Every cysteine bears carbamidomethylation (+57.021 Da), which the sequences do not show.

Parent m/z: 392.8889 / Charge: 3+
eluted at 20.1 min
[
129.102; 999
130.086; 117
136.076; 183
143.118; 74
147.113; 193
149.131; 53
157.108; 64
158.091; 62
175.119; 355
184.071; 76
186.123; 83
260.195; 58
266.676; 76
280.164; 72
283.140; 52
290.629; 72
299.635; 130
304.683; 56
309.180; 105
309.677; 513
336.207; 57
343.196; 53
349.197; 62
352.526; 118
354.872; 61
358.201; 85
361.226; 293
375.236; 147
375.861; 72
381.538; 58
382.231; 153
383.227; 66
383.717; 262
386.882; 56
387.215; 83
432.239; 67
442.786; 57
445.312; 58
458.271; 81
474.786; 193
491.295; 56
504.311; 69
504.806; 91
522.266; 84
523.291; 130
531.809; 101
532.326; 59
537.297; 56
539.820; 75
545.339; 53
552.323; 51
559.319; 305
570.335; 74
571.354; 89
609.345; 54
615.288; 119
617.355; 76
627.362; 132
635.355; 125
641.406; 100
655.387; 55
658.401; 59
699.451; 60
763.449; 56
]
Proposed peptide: NNGKKLM(+15.99)TVR (high, 99%)
Precursor mass error: +0.3 ppm
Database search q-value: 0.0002
Source protein: Small ribosomal subunit protein uS7 (RPS5, P46782)
Organism: Homo sapiens
Precursor neutral mass: 1175.645 Da
Peak labels: 157.108: y1-H2O, 158.091: y1-NH3, 175.119: y1, 354.872: y9+++, 375.236: y3, 382.231: y6++, 386.882: precursor-H2O+++, 387.215: precursor-NH3+++, 442.786: y8-CH4SO++, 458.271: y4-CH4SO, 474.786: y8++, 522.266: y4, 523.291: y9-NH3++, 531.809: y9++, 571.354: y5-CH4SO, 635.355: y5, 655.387: b6, 699.451: y6-CH4SO, 763.449: y6

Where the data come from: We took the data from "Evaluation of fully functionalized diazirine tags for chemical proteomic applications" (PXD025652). Source species: Homo sapiens. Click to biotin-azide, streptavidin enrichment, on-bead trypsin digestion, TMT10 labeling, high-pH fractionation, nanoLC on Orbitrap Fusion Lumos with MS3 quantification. The peptides result from digestion with trypsin. The instrument was Orbitrap Fusion Lumos, and the fragmentation method was HCD.